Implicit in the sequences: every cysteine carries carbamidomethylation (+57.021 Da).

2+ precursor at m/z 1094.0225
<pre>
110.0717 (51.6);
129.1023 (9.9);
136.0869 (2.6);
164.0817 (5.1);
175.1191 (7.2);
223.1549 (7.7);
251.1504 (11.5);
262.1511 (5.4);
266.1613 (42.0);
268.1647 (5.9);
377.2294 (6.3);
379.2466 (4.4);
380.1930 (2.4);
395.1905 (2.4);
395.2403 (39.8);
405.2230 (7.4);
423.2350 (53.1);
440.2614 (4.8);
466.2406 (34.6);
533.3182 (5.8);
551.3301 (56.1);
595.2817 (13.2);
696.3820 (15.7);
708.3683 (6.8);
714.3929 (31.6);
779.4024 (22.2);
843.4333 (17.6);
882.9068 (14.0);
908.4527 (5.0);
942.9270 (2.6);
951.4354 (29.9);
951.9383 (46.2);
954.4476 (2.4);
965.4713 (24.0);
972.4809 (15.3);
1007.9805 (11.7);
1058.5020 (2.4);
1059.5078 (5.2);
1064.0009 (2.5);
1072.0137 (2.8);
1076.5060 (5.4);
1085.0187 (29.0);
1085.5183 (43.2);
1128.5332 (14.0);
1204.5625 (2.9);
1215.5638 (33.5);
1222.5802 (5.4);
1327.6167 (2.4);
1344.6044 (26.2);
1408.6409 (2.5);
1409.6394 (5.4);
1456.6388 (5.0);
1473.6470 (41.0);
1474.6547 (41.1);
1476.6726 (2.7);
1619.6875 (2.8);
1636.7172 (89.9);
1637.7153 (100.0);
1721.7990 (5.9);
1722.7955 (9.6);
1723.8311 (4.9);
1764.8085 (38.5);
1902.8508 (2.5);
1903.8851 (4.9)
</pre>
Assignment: ATLHKYEESYGEALEGFSR
Estimated probability: 0.99
Modified residues: none | Formula: C97H143N25O33 | Calculated mass: 2186.0280 Da | Share of listed intensity explained: 94% | Source protein: Tetratricopeptide repeat protein 5 (TTC5, Q8N0Z6) | Position in protein: 231-249 | Precursor neutral mass: 2186.030 Da | Order not fixed by the main ion series: G16-F17
Ion assignments: 110.07 immonium H, 175.12 y1, 223.15 int. LH-CO, 251.15 int. LH, 262.15 y2, 266.16 int. HK, 268.16 b3-H2O, 379.25 int. LHK, 395.24 a4, 405.22 b4-H2O, 423.24 b4, 466.24 y4, 533.32 b5-H2O, 551.33 b5, 595.28 y5, 696.38 b6-H2O, 708.37 y6, 714.39 b6, 779.40 y7, 843.43 b7, 882.91 y15++, 908.45 y8, 942.93 y16-NH3++, 951.44 y16++, 951.94 y16++ iso1, 954.45 b17-H2O++, 965.47 y9, 972.48 b8, 1007.98 y17++, 1058.50 y18++, 1059.51 b9, 1085.02 precursor-H2O++, 1085.52 precursor-NH3++, 1128.53 y10, 1204.56 b10-H2O, 1215.56 y11, 1222.58 b10, 1344.60 y12, 1408.64 b12, 1473.65 y13, 1474.65 y13 iso1, 1619.69 y14-NH3, 1636.72 y14, 1637.72 y14 iso1, 1721.80 b15, 1722.80 b15 iso1, 1764.81 y15

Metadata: Organism: Homo sapiens. Digestion enzyme: trypsin. The fragmentation method was HCD.